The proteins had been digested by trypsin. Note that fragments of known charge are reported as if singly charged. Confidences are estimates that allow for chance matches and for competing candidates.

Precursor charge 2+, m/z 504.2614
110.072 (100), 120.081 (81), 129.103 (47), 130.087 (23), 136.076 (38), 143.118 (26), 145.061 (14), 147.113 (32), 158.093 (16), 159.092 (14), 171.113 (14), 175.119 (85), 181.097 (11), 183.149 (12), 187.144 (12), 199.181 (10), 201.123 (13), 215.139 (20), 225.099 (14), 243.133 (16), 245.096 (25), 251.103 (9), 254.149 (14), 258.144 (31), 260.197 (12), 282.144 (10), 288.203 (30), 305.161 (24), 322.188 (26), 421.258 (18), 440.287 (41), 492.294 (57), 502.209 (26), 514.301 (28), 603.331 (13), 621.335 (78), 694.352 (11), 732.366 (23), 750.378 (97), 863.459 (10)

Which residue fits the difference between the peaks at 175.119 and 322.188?
The gap equals 147.069 and corresponds to phenylalanine (F), which has a residue mass of 147.068.

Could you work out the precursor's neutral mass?
First m/z − 1.00728, then × 2: 1006.508 Da.

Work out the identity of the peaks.
y6 750.378; y1 175.119; immonium F 120.081; y5 621.335; y4 492.294; b3 258.144; GL-28 internal 143.118; y2 322.188; y2-17 305.161; y6-18 732.366; LE-28 internal 215.139; y3 421.258; LE internal 243.133; y1-17 158.093; GL internal 171.113; b2 145.061; y5-18 603.331; y7 863.459

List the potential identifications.
SGLEEAVFR
Posterior probability: 99%